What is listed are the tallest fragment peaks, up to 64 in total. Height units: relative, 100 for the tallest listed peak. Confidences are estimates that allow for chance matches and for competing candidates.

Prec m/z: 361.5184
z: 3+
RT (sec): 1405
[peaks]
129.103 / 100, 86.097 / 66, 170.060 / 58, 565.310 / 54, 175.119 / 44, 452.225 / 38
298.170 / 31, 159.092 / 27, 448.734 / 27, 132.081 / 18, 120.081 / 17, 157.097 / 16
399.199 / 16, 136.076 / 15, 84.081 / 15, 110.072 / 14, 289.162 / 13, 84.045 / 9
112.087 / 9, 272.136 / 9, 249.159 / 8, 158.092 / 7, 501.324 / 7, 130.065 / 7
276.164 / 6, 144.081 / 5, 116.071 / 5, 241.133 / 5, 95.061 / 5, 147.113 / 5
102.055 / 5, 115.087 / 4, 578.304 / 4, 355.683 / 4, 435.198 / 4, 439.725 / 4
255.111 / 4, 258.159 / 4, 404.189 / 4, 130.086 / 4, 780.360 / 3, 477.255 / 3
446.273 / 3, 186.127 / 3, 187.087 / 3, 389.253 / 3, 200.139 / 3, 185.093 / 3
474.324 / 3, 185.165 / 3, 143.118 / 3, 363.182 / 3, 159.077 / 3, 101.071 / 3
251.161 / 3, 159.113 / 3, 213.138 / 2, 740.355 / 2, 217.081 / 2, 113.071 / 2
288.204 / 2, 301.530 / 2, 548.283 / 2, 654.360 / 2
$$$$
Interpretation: WVSDTYRR
Assignment confidence: 99%
Not ruled out: none found
Mods: none | Mass error: +2.7 ppm | Intensity explained: 28% | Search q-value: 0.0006 | Observed mass: 1081.533 Da
Marked peaks:
- 112.087: imm R-NH3
- 136.076: imm Y
- 158.092: y1-NH3
- 159.092: imm W
- 175.119: y1
- 258.159: a2
- 289.162: y4-H2O++
- 298.170: y4++
- 355.683: y5++
- 399.199: y6++
- 439.725: y7-H2O++
- 448.734: y7++
- 477.255: y3-NH3
- 578.304: y4-NH3
- 780.360: y6-NH3

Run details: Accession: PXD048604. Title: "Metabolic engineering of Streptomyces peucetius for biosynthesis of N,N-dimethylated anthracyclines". Sample: Streptomyces peucetius subsp. caesius. The peptides come from proteins digested with trypsin. Mass spectrometer Q Exactive HF, fragmentation HCD.